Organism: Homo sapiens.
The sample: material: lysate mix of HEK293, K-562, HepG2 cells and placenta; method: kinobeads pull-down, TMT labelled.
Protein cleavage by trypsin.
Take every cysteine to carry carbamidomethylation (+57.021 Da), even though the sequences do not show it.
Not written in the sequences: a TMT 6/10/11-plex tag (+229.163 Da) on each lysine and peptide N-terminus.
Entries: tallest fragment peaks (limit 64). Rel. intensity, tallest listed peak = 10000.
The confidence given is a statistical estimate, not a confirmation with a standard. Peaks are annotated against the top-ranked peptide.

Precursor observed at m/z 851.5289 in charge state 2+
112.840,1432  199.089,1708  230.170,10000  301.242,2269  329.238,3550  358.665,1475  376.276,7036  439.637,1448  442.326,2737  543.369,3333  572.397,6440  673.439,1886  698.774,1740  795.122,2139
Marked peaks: 230.170 = intact tag | 301.242 = a(1) | 329.238 = b(1) | 376.276 = y(1) | 442.326 = b(2) | 543.369 = b(3) | 572.397 = y(3) | 673.439 = y(4)
Candidate peptides:
1. VLTIQSSATPVK	99%
Modified residues: only the fixed ones; Chemical formula: C71[13C]8H138N16[15N]2O22; Calculated mass: 1701.0442 Da; Intensity explained: 79%; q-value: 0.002; Observed mass: 1701.043 Da; Termini: one end was not made by the enzyme